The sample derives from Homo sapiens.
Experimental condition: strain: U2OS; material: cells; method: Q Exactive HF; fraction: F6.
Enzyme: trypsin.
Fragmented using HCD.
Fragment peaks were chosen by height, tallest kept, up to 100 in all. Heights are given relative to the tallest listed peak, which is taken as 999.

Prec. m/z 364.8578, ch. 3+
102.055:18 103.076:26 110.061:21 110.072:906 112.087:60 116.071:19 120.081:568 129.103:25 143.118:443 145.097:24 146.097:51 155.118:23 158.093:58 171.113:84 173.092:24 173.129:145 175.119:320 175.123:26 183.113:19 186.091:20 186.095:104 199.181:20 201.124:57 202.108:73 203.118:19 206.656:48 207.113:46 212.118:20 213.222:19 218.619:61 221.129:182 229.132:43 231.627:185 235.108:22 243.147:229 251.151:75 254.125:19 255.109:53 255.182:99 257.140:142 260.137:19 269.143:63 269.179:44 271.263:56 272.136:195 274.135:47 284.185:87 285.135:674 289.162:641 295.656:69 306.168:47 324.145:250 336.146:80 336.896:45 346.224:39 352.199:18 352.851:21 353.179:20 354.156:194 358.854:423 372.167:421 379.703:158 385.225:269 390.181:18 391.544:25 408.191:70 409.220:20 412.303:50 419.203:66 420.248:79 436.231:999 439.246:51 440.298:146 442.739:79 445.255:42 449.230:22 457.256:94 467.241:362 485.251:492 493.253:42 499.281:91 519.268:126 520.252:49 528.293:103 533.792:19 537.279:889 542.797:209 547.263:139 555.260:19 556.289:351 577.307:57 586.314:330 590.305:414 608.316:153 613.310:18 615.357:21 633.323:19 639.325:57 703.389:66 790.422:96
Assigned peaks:
175.119  y1
289.162  y2
436.231  y3
218.619  y3 2+
537.279  y4
269.143  y4 2+
608.316  y5
285.135  b2
372.167  b3
485.251  b4
556.289  b5
158.093  y1-NH3
272.136  y2-NH3
419.203  y3-NH3
519.268  y4-H2O
520.252  y4-NH3
260.137  y4-H2O 2+
590.305  y5-H2O
295.656  y5-H2O 2+
703.389  y6-H2O
352.199  y6-H2O 2+
790.422  y7-H2O
354.156  b3-H2O
467.241  b4-H2O
639.325  b6-H2O
257.140  a2
457.256  a4
528.293  a5
358.854  parent-H2O 3+
145.097  int. AT-CO
173.092  int. AT
173.129  int. SL-CO
183.113  int. SL-H2O
201.124  int. SL
207.113  int. FS-CO
235.108  int. FS
110.072  immonium H
112.087  immonium R-NH3
120.081  immonium F
Call: HFSLATFNR [0.99]
Elemental formula: C50H73N15O13; Error: +0.3 ppm; Bond coverage: 7 of 8; Neutral mass: 1091.552 Da; Stretches of unproven order: H1-F2